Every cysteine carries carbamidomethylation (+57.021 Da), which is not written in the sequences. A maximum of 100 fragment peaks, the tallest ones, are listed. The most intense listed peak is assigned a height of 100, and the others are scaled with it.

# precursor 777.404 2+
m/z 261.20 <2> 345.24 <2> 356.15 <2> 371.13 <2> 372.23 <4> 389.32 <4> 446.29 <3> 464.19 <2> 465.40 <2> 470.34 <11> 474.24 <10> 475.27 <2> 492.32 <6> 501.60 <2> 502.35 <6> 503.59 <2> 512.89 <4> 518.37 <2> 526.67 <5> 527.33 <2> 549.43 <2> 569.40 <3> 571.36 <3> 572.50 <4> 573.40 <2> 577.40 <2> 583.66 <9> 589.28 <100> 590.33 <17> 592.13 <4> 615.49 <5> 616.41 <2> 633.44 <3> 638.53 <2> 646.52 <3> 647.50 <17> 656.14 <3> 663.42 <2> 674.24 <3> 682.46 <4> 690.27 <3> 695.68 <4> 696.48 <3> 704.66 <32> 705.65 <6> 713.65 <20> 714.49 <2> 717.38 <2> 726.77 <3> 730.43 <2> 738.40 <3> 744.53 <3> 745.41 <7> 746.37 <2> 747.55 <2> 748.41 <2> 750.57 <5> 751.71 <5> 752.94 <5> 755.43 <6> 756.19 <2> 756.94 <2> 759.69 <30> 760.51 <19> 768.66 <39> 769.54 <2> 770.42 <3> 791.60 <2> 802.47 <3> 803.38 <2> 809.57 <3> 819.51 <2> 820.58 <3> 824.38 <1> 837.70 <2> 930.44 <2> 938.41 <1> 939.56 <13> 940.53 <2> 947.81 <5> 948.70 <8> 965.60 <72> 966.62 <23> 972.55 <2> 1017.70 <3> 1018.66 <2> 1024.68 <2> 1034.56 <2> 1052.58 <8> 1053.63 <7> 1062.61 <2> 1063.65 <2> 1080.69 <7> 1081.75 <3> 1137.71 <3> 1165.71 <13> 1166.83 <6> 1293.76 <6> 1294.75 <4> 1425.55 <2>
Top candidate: RSTEN[Deamidated]GVGHLLQNK (secure, 99%)
Calculated monoisotopic mass: 1552.7958 Da
Intensity explained: 61%
Bonds covered: 9 of 13
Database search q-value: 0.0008
Protein: Uncharacterized protein (30M24.380, Q586P5)
Location: 433-446
Neutral mass: 1552.793 Da
Residues whose order the peaks leave open: R1-E4, G6-V7
Explained peaks:
| m/z | ion |
|---|---|
| 261.20 | y(2)+ |
| 372.23 | y(3)-NH3+ |
| 389.32 | y(3)+ |
| 446.29 | a(4)+ |
| 470.34 | b(9)++ |
| 474.24 | b(4)+ |
| 475.27 | b(4)+ 13C |
| 502.35 | y(4)+ |
| 571.36 | b(5)-H2O+ |
| 583.66 | b(11)++ |
| 589.28 | b(5)+ |
| 590.33 | b(5)+ 13C |
| 615.49 | y(5)+ |
| 616.41 | y(5)+ 13C |
| 704.66 | b(13)++ |
| 745.41 | b(7)+ |
| 746.37 | b(7)+ 13C |
| 768.66 | precursor-H2O++ |
| 802.47 | b(8)+ |
| 803.38 | b(8)+ 13C |
| 809.57 | y(7)+ |
| 939.56 | b(9)+ |
| 940.53 | b(9)+ 13C |
| 965.60 | y(9)+ |
| 966.62 | y(9)+ 13C |
| 1034.56 | b(10)-H2O+ |
| 1052.58 | b(10)+ |
| 1053.63 | b(10)+ 13C |
| 1063.65 | y(10)-NH3+ |
| 1080.69 | y(10)+ |
| 1081.75 | y(10)+ 13C |
| 1165.71 | b(11)+ |
| 1166.83 | b(11)+ 13C |

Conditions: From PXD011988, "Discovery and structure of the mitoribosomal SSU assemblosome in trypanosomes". The sample derives from Trypanosoma brucei brucei TREU927. Experimental condition: strain: TREU927; material: affinity-purified mitoribosomal small subunit assembly intermediate. The protease here was trypsin. The spectra were recorded on LTQ Orbitrap Elite. Fragment m/z values are accurate only to about 0.5.